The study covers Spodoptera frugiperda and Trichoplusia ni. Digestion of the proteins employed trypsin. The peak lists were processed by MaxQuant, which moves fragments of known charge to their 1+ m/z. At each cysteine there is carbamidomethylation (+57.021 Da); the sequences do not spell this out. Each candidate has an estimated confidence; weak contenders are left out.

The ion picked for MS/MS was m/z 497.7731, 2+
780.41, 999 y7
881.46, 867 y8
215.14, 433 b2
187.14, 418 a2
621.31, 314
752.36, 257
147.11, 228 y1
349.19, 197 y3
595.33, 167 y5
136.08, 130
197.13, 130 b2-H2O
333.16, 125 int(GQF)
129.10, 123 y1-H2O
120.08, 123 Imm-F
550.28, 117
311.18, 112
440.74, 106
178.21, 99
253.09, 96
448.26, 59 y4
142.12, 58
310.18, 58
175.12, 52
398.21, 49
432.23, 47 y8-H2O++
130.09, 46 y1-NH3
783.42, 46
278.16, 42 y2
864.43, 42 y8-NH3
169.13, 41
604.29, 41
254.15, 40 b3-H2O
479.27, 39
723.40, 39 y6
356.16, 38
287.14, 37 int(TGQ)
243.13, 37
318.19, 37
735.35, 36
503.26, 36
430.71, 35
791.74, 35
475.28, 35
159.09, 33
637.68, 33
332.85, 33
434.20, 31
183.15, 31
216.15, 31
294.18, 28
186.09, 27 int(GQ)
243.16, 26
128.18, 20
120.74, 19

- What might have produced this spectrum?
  {"ITGQFVAMK": 0.99}

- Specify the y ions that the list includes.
  y1, y2, y3, y4, y5, y6, y7 and y8.

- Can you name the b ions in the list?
  b2.

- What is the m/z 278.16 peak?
  The ion y2 gives the peak at m/z 278.16; it corresponds to the last 2 residues (MK), charge 1+.

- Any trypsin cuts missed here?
  No missed cleavages.